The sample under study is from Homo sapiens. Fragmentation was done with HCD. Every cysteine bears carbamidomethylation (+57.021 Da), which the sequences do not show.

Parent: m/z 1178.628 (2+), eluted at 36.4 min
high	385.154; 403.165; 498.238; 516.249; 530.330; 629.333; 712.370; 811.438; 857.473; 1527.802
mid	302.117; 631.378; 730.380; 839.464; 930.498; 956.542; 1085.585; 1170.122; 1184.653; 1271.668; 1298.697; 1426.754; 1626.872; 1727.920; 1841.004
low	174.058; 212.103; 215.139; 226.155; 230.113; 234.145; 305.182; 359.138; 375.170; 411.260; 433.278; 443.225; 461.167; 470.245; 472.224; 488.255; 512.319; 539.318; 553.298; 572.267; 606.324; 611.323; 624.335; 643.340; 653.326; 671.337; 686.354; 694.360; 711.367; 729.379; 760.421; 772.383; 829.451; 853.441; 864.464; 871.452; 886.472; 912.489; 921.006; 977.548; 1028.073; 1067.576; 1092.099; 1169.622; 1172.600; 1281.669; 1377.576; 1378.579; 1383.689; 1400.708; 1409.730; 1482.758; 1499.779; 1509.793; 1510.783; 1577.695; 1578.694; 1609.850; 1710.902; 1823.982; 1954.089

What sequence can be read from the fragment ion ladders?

The precursor ion at m/z 1178.628 carries charge 2+, so its neutral mass is 2355.241 Da.

y ladder (C-terminus first), start = water + proton (19.018):
y2 234.145: +215.127 = a mass that would fit K + S
y3 305.182: +71.037 = A
y4 433.278: +128.096 = K
y5 530.330: +97.052 = P
y6 631.378: +101.048 = T
y7 760.421: +129.043 = E
y8 857.473: +97.052 = P
y9 956.542: +99.069 = V
y10 1085.585: +129.043 = E
y11 1184.653: +99.068 = V
y12 1298.697: +114.044 = N
y13 1426.754: +128.057 = Q
y14 1527.802: +101.048 = T
y15 1626.872: +99.070 = V
y16 1727.920: +101.048 = T
y17 1841.004: +113.084 = L/I
y18 1954.089: +113.085 = L/I
Subtract the last y ion from the whole peptide (MH+): 402.16 = a gap (residues unknown)

Stepping through the b ions from the N-terminus, beginning from a proton (1.007):
b1 174.058: +173.051 = M with the terminal +42.01
b2 302.117: +128.059 = Q
b3 403.165: +101.048 = T
b4 516.249: +113.084 = L/I
b5 629.333: +113.084 = L/I
b6 730.380: +101.047 = T
b7 829.451: +99.071 = V
b8 930.498: +101.047 = T
b10 1172.600: +242.102 = a mass that would fit N + Q
b11 1271.668: +99.068 = V
b12 1400.708: +129.040 = E
b13 1499.779: +99.071 = V

Sequence with mass gaps: [+42.0106]-MQTLLTVTQNVEVPETPKA[gap 215.127]. Read L as L or I.

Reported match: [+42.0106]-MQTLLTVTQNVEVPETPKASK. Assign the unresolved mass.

Gap 215.127 -> SK (215.127)
Calculated mass 2355.236 Da; observed 2355.241 Da.

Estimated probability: 0.99
Explained peaks: 234.145 -> y2, 305.182 -> y3, 433.278 -> y4, 530.330 -> y5, 631.378 -> y6, 760.421 -> y7, 857.473 -> y8, 956.542 -> y9, 1085.585 -> y10, 1184.653 -> y11, 1298.697 -> y12, 1426.754 -> y13, 1527.802 -> y14, 1626.872 -> y15, 1727.920 -> y16, 864.464 -> y16++, 1841.004 -> y17, 921.006 -> y17++, 1954.089 -> y18, 977.548 -> y18++, 1028.073 -> y19++, 1092.099 -> y20++, 174.058 -> b1, 302.117 -> b2, 403.165 -> b3, 516.249 -> b4, 629.333 -> b5, 730.380 -> b6, 829.451 -> b7, 930.498 -> b8, 1172.600 -> b10, 1271.668 -> b11, 1400.708 -> b12, 1499.779 -> b13, 512.319 -> y5-H2O, 839.464 -> y8-H2O, 1067.576 -> y10-H2O, 1281.669 -> y12-NH3, 1409.730 -> y13-NH3, 1509.793 -> y14-H2O, 1510.783 -> y14-NH3, 1609.850 -> y15-NH3, 1710.902 -> y16-NH3, 1823.982 -> y17-NH3, 385.154 -> b3-H2O, 498.238 -> b4-H2O, 611.323 -> b5-H2O, 712.370 -> b6-H2O, 811.438 -> b7-H2O, 912.489 -> b8-H2O, 1383.689 -> b12-NH3, 1482.758 -> b13-NH3, 375.170 -> a3, 488.255 -> a4, 1169.622 -> precursor-H2O++, 1170.122 -> precursor-NH3++, 212.103 -> int QT-H2O, 215.139 -> int TL, 226.155 -> int PK, 230.113 -> int QT, 443.225 -> int VTQN, 553.298 -> int PETPK, 624.335 -> int PETPKA